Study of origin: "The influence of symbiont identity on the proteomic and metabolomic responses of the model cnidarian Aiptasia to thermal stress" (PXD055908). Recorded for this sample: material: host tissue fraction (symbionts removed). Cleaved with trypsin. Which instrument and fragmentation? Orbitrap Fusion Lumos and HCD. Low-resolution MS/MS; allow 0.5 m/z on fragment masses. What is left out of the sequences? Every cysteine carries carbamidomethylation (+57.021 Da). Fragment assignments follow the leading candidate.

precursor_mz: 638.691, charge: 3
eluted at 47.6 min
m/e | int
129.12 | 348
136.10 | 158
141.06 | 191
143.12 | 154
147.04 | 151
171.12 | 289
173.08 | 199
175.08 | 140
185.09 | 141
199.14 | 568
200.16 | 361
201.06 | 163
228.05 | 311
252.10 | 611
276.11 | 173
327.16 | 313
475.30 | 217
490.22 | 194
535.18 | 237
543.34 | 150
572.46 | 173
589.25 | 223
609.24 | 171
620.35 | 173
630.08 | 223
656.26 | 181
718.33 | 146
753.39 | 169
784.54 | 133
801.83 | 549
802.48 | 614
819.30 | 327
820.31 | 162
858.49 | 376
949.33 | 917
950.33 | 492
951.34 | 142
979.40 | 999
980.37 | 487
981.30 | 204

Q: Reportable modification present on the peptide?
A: No, none.

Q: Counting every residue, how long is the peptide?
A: Its length is 17 residues.

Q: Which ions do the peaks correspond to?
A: y1 at 175.08, y2 at 276.11, y5 at 589.25, y6 at 718.33, y7 at 819.30, y13(2+) at 753.39, y14(2+) at 801.83, y14(3+) at 535.18, y15(2+) at 858.49, b2 at 199.14, b9-H2O(2+) at 475.30, a2 at 171.12, y7 iso1 at 820.31

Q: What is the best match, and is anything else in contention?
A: VVLPSKDDIKTEAIETR (high)